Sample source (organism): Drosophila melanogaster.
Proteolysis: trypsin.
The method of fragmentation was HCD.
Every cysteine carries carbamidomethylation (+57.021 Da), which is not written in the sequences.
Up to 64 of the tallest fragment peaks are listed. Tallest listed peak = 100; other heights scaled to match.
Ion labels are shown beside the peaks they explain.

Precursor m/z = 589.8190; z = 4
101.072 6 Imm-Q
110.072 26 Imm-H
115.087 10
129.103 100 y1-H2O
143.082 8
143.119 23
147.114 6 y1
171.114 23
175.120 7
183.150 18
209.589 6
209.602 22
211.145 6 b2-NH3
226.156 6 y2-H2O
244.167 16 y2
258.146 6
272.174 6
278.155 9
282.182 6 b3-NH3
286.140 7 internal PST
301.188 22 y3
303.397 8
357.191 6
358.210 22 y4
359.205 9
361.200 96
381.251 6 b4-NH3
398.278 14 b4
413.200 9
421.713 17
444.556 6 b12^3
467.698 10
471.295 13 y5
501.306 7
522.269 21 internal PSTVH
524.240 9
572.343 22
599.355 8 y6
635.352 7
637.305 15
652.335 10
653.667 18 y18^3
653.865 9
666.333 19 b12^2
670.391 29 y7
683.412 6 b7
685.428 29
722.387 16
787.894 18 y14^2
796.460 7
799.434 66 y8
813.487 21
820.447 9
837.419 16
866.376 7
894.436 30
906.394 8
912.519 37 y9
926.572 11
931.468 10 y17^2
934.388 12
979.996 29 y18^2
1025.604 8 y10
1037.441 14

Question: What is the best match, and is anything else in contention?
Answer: KVAVPSTVHCDHLIEAQIGGPK [confident, 99%]

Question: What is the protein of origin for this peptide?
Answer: Aconitate hydratase, mitochondrial (mAcon1, Q9VIE8), residues 124 to 145.

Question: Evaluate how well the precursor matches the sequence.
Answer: The expected m/z is 589.8165, making the error +4.2 ppm.

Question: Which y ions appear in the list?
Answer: y1, y2, y3, y4, y5, y6, y7, y8, y9, y10, y14, y17 and y18.

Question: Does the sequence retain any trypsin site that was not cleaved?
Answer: 1 missed: after K1.